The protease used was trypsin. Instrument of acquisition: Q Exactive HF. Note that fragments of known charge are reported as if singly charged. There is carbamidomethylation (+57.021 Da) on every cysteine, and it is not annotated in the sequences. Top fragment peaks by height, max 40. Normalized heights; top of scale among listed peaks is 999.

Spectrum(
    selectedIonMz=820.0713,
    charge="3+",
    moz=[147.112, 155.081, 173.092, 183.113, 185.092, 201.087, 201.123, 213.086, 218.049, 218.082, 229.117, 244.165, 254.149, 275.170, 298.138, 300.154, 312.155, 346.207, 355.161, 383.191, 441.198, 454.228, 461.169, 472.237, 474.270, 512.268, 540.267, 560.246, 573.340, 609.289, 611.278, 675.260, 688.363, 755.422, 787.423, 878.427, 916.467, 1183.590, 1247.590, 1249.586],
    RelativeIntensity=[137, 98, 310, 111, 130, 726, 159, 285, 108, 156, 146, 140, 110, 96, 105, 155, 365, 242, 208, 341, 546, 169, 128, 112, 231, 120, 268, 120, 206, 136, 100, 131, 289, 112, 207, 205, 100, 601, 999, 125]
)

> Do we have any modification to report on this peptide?
Yes, this peptide has oxidation on M15.

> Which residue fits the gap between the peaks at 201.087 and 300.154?
Gap 99.067: valine (V), residue mass 99.068.

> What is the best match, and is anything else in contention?
AEVTAPDVEVSLPSM(+15.99)EVDVQAQK (0.99)

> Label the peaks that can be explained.
  147.11 y1
  173.09 a2
  183.11 internal VT-H2O
  185.09 internal PS
  201.09 b2
  201.12 internal VT
  213.09 internal PD
  229.12 internal EV
  275.17 y2
  300.15 b3
  312.16 internal PDV
  346.21 y3
  383.19 b4-H2O
  441.20 internal PDVE
  454.23 b5-H2O
  461.17 internal PSM(+15.99)E
  472.24 b5
  474.27 y4
  540.27 internal PDVEV
  573.34 y5
  675.26 internal PSM(+15.99)EVD
  688.36 y6
  787.42 y7
  916.47 y8
  1183.59 y11-CH4SO
  1247.59 y11

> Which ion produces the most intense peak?
That's y11 at m/z 1247.590, in other words the last 11 residues (PSMEVDVQAQK), charge 1+.